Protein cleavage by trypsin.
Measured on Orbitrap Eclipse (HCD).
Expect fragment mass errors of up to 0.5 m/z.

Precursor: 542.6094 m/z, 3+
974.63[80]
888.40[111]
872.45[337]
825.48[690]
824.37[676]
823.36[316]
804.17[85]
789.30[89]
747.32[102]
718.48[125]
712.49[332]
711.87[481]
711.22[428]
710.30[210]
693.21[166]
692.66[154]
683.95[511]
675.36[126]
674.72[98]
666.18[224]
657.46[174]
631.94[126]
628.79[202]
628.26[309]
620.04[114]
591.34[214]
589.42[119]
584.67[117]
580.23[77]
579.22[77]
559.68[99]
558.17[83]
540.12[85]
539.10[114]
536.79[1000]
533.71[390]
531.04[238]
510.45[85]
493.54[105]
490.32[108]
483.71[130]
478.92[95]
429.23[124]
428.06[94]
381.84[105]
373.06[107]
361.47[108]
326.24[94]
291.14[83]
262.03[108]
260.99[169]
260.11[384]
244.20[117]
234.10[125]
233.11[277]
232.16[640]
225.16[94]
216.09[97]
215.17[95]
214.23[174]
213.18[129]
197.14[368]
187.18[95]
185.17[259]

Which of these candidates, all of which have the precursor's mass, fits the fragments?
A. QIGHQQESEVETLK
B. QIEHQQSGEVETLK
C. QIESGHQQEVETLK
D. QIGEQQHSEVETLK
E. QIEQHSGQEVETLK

QIESGHQQEVETLK, listed as C. Matched b and y ions stand at 7 for A, 9 for B, 11 for C, 8 for D and 8 for E.

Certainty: very high, 99%
Peak annotations: 214.23 -> a2, 225.16 -> b2-NH3, 260.11 -> y2, 381.84 -> b7-H2O++, 490.32 -> y4, 536.79 -> p-H2O+++, 584.67 -> y10++, 589.42 -> y5, 628.26 -> y11++, 683.95 -> b12++, 693.21 -> y12++, 718.48 -> y6, 974.63 -> y8